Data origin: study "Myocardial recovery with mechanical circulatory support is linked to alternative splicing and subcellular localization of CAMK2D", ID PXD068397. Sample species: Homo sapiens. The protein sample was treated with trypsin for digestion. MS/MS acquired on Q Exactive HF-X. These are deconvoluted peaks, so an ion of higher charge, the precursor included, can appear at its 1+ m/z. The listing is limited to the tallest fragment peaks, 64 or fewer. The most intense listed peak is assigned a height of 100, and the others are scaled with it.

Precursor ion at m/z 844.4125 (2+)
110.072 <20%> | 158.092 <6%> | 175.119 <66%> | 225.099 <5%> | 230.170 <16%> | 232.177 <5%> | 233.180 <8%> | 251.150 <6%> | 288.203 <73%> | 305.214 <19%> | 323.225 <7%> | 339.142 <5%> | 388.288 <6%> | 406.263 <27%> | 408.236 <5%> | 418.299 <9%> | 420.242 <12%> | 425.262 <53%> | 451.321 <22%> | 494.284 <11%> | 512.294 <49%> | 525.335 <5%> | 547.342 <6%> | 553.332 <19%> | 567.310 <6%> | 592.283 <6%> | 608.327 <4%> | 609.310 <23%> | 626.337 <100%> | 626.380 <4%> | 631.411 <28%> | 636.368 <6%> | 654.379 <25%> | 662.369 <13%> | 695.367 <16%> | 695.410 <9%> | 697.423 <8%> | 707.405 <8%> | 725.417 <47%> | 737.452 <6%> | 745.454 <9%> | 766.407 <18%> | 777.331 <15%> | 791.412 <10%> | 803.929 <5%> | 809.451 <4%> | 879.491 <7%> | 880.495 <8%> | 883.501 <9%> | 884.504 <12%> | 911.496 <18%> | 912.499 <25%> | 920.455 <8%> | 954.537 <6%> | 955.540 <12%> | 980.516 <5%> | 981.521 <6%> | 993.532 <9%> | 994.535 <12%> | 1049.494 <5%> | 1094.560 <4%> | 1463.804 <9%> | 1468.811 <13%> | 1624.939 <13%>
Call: (+304.21)-TFTAWC(+47.98)NSHLR (90%)
Mods: a TMTpro tag on the N-terminus and trioxidation on C6
Elemental formula: C67[13C]7H111N19[15N]2O22S
Intensity explained: 63%
Bond coverage: 10 of 10
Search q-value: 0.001
Measured neutral mass: 1686.810 Da
Order not fixed by the main ion series: none
Fragment assignments:
110.072 <20%> "immonium H" | 158.092 <6%> "y1-NH3" | 175.119 <66%> "y1" | 225.099 <5%> "internal SH" | 230.170 <16%> "unknown" | 232.177 <5%> "unknown" | 233.180 <8%> "unknown" | 251.150 <6%> "internal HL" | 288.203 <73%> "y2" | 305.214 <19%> "whole tag" | 323.225 <7%> "unknown" | 339.142 <5%> "internal NSH" | 388.288 <6%> "unknown" | 406.263 <27%> "b1" | 408.236 <5%> "y3-NH3" | 418.299 <9%> "unknown" | 420.242 <12%> "unknown" | 425.262 <53%> "y3" | 451.321 <22%> "unknown" | 494.284 <11%> "y4-H2O" | 512.294 <49%> "y4" | 525.335 <5%> "a2" | 547.342 <6%> "unknown" | 553.332 <19%> "b2" | 567.310 <6%> "unknown" | 592.283 <6%> "unknown" | 608.327 <4%> "y5-H2O" | 609.310 <23%> "y5-NH3" | 626.337 <100%> "y5" | 626.380 <4%> "a3" | 631.411 <28%> "unknown" | 636.368 <6%> "b3-H2O" | 654.379 <25%> "b3" | 662.369 <13%> "unknown" | 695.367 <16%> "unknown" | 695.410 <9%> "unknown" | 697.423 <8%> "a4" | 707.405 <8%> "b4-H2O" | 725.417 <47%> "b4" | 737.452 <6%> "unknown" | 745.454 <9%> "unknown" | 766.407 <18%> "unknown" | 777.331 <15%> "y6" | 791.412 <10%> "unknown" | 803.929 <5%> "unknown" | 809.451 <4%> "unknown" | 879.491 <7%> "unknown" | 880.495 <8%> "unknown" | 883.501 <9%> "a5" | 884.504 <12%> "unknown" | 911.496 <18%> "b5" | 912.499 <25%> "unknown" | 920.455 <8%> "unknown" | 954.537 <6%> "unknown" | 955.540 <12%> "unknown" | 980.516 <5%> "unknown" | 981.521 <6%> "unknown" | 993.532 <9%> "unknown" | 994.535 <12%> "unknown" | 1049.494 <5%> "unknown" | 1094.560 <4%> "unknown" | 1463.804 <9%> "unknown" | 1468.811 <13%> "unknown" | 1624.939 <13%> "unknown"